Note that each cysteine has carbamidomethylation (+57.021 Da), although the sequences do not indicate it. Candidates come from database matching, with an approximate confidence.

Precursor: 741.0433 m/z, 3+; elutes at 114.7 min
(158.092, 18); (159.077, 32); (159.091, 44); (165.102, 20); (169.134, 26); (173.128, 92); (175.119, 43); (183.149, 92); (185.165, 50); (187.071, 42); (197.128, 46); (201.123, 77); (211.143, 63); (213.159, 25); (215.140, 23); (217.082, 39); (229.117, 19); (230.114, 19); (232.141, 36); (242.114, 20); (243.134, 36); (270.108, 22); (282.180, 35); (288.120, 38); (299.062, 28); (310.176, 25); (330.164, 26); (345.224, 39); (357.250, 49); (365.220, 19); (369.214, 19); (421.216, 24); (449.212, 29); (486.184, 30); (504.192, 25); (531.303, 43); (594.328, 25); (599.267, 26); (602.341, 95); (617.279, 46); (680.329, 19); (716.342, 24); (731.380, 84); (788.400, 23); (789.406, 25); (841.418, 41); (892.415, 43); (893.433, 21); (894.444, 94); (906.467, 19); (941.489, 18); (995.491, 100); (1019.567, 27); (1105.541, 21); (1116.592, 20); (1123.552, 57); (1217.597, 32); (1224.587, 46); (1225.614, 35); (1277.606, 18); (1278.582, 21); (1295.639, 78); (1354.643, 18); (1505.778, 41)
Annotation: 175.12 [y(1)], 232.14 [y(2)], 345.22 [y(3)], 531.30 [y(4)], 602.34 [y(5)], 731.38 [y(6)], 894.44 [y(7)], 995.49 [y(8)], 1123.55 [y(9)], 1224.59 [y(10)], 1295.64 [y(11)], 1505.78 [y(13)], 187.07 [b(2)], 288.12 [b(3)], 504.19 [b(5)], 617.28 [b(6)], 716.34 [b(7)], 158.09 [y(1)-17], 1105.54 [y(9)-18], 1277.61 [y(11)-18], 270.11 [b(3)-18], 486.18 [b(5)-18], 599.27 [b(6)-18], 159.08 [a(2)], 169.13 [internal VP-28], 183.15 [internal PI-28], 185.17 [internal LV-28], 197.13 [internal VP], 211.14 [internal PI], 213.16 [internal LV], 215.14 [internal EL-28], 217.08 [internal SE], 230.11 [internal TQ], 243.13 [internal EL], 282.18 [internal PIA], 330.16 [internal SEL], 159.09 [Imm-W]
Peptide candidates:
  DATSELVPIATQTYEAWLGR	99%
Modified residues: none; Elemental formula: C99H153N25O33; Monoisotopic mass: 2220.1063 Da; Mass error: +0.8 ppm; Share of listed intensity explained: 67%; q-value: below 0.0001; Residues whose order the peaks leave open: D1-A2, S4-E5, P8-I9

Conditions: Biological source: Ovis aries. Experimental condition: strain: hair sheep. The protein sample was treated with trypsin for digestion. MS used: Q Exactive Plus.